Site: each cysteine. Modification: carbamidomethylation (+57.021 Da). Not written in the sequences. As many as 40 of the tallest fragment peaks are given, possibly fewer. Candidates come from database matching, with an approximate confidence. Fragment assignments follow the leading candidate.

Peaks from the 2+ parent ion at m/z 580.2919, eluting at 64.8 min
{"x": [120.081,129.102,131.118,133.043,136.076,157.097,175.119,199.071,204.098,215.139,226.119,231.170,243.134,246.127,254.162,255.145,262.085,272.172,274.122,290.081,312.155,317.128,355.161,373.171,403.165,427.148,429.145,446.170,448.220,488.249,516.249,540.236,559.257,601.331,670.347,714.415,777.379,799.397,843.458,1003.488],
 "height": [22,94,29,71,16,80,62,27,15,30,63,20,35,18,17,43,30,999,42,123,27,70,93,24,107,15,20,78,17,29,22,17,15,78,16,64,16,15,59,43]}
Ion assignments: {"y_2+": 272.172, "internal CE": 290.081, "internal CEL": 403.165, "a_1+": 129.102, "b_1+": 157.097, "y_5+": 601.331, "b_3+": 446.170, "immonium C(cam)": 133.043, "b_2+": 317.128, "y_6+": 714.415, "y_1+": 175.119, "y_7+": 843.458, "y_2-NH3+": 255.145, "y_8+": 1003.488, "internal EL": 243.134, "internal CE-CO": 262.085, "internal LT": 215.139, "y_4+": 488.249, "internal CELL": 516.249, "y_2-H2O+": 254.162, "b_4+": 559.257}
Leading candidate: (+43.01)-LCELLTDPR
Confidence: 0.99
PTMs: carbamylation on the N-terminus
Formula: C48H82N14O17S
Calculated monoisotopic mass: 1158.5703 Da
Precursor mass error: -0.9 ppm
Explained intensity: 81%
Source protein: Serine/threonine-protein phosphatase 4 regulatory subunit 2 (PPP4R2, Q9NY27)
Protein positions: 104-112
Organism: Homo sapiens
Neutral mass: 1158.569 Da
Order not shown by the fragments: T6-D7

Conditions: Sample from Homo sapiens. The sample: clinical group: histologically normal; time: adult; material: monocytes; extract: basic reversed-phase peptide fractionation; method: basic reversed-phase fractionation, LTQ Orbitrap Elite; fraction: 13. The sample was digested using trypsin. Fragmentation by HCD.